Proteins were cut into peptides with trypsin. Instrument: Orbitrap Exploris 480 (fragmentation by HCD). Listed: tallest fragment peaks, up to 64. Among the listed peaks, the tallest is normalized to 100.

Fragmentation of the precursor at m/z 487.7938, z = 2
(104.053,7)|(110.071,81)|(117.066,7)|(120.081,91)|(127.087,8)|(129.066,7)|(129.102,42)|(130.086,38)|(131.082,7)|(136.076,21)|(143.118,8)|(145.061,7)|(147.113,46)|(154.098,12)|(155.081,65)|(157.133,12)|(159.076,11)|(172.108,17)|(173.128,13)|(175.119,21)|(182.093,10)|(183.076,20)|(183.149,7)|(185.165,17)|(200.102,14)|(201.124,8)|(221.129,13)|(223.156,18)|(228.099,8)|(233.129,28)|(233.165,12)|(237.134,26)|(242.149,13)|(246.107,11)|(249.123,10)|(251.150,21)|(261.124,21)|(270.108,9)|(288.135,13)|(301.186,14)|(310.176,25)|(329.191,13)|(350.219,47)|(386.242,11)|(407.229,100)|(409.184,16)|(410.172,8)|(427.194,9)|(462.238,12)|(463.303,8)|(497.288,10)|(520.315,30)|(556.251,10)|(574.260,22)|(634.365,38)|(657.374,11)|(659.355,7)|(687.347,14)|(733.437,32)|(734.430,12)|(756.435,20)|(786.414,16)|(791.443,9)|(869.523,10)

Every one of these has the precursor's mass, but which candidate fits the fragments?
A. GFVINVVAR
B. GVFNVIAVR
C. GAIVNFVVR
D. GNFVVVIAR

The answer is C, GAIVNFVVR.

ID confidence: confident
Peak assignments:
- 120.081: imm(F)
- 634.365: y5
- 733.437: y6
- 520.315: y4
- 175.119: y1
- 242.149: b3
- 129.066: b2
Probable co-eluting peptide: QASGTFIVHIPYK/3 at m/z 487.60, with y1 147.113, b2 200.102, y2 310.176, y3 407.229, y5 657.374, y6 756.435, y7 869.523